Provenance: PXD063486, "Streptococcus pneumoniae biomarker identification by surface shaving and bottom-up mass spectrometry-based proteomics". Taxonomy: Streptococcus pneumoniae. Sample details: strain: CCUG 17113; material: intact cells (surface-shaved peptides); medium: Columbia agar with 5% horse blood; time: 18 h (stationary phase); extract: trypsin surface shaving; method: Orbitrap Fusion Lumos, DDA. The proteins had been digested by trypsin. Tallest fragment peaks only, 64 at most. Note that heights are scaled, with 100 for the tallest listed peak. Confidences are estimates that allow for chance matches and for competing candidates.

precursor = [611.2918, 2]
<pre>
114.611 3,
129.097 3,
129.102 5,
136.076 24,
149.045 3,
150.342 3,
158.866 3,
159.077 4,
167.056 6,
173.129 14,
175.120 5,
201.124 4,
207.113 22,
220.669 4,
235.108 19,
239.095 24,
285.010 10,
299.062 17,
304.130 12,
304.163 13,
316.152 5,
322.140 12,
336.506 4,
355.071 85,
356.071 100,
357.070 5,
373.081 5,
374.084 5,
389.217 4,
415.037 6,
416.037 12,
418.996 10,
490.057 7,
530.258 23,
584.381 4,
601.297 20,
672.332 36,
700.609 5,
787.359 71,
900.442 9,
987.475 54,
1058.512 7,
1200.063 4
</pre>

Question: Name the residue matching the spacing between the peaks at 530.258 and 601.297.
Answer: Here the gap is 71.039, a match for alanine (A) with its residue mass of 71.037.

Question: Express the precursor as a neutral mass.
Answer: Neutral mass = 2 × (m/z − 1.00728) = 1220.569 Da.

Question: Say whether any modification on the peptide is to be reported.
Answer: None.

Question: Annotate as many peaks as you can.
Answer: 175.120 (y1+ +R); 304.163 (y2+ +E); 530.258 (y4+ +PE); 601.297 (y5+ +A); 672.332 (y6+ +A); 787.359 (y7+ +D); 900.442 (y8+ +I); 987.475 (y9+ +S); 1058.512 (y10+ +A); 235.108 (b2+ +YA); 322.140 (b3+ +S); 304.130 (b3-H2O+); 207.113 (a2+); 159.077 (int(AS)); 173.129 (int(SI-CO)); 201.124 (int(SI)); 316.152 (int(SID)); 136.076 (imm. Y)

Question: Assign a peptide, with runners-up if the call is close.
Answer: YASIDAAPEER
ID confidence: 99%